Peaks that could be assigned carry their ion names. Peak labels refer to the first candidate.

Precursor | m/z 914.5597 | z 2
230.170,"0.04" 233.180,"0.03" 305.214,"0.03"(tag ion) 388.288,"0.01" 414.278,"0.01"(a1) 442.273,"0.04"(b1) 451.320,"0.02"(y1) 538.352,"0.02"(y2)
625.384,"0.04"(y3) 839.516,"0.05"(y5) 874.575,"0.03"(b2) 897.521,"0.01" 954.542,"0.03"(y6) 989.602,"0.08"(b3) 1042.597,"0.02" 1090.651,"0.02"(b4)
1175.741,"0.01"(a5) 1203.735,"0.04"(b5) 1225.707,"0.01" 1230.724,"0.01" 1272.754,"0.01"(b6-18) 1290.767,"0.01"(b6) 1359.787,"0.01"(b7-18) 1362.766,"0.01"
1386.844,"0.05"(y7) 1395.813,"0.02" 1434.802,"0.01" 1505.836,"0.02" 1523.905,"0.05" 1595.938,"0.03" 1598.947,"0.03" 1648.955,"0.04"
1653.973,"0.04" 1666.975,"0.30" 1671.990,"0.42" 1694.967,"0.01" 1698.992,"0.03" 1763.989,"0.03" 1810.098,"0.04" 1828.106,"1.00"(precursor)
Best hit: [TMTpro]-HK[TMTpro]DTISSK[TMTpro] [0.99]
Modified residues: a TMTpro tag on the N-terminus, a TMTpro tag on K2 and a TMTpro tag on K8
Chemical formula: C62[13C]21H141N15[15N]6O23
Intensity explained: 56%
Cleavages seen: 7 of 7
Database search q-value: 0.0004
Protein's organism: Python bivittatus
Residues the ladder does not order: none

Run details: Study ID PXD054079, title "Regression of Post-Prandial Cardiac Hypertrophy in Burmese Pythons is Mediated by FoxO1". The material is from Python bivittatus. Sample details: material: heart ventricle tissue; mixed: pooled feeding timepoints (TMT multiplex). The digesting enzyme was trypsin. The spectra were recorded on Q Exactive HF-X. Peaks come from MaxQuant's processed lists, in which most multiply charged fragments are given as 1+.